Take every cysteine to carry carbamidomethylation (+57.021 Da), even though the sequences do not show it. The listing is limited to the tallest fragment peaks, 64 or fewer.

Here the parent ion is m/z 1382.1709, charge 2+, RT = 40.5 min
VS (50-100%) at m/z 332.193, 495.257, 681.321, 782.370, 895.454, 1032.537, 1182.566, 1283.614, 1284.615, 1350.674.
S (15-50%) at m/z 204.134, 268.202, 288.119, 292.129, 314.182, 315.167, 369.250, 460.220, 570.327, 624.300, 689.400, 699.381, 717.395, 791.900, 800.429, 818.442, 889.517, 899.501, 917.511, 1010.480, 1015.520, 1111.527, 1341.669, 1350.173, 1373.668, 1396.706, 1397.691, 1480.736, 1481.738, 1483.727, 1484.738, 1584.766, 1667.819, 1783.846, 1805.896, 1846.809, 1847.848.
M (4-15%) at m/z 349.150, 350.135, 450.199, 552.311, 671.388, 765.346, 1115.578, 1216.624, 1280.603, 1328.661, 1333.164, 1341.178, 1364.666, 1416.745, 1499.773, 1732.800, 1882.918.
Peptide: [Delta:H(2)C(2)]-KLTGGSFTVDM[Oxidation]TSLTATDLTGEYQGK (prob. 0.90)
Theoretical neutral mass: 2762.3320 Da
Precursor error: -1.7 ppm
Share of listed intensity explained: 84%
Organism: Flavobacterium johnsoniae
Stretches of unproven order: K1-L2, G4-S6, G25-K26
Fragment ions: 204.13: y2, 332.19: y3, 495.26: y4, 624.30: y5, 681.32: y6, 782.37: y7, 895.45: y8, 1010.48: y9, 1111.53: y10, 1182.57: y11, 1283.61: y12, 1396.71: y13, 1483.73: y14, 1584.77: y15, 268.20: b2, 369.25: b3, 570.33: b6, 717.40: b7, 818.44: b8, 917.51: b9, 1032.54: b10, 1480.74: b14, 314.18: y3-H2O, 315.17: y3-NH3, 765.35: y7-NH3, 1667.82: y16-CH4SO, 552.31: b6-H2O, 699.38: b7-H2O, 800.43: b8-H2O, 899.50: b9-H2O, 1115.58: b11-CH4SO, 1216.62: b12-CH4SO, 1416.75: b14-CH4SO, 689.40: a7, 889.52: a9, 1350.17: parent-CH4SO²⁺, 1373.67: parent-NH3²⁺, 288.12: int ATD, 292.13: int YQ, 349.15: int YQG, 350.14: int GEY, 1284.62: y12+i, 1350.67: parent-CH4SO²⁺+i, 1481.74: b14+i, 1484.74: y14+i

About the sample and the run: Sample: Flavobacterium johnsoniae UW101. The sample: strain: UW101; extract: SDS-PAGE gel bands, trypsin digest. Protein cleavage by trypsin. Mass spectrometer: Orbitrap Fusion Lumos.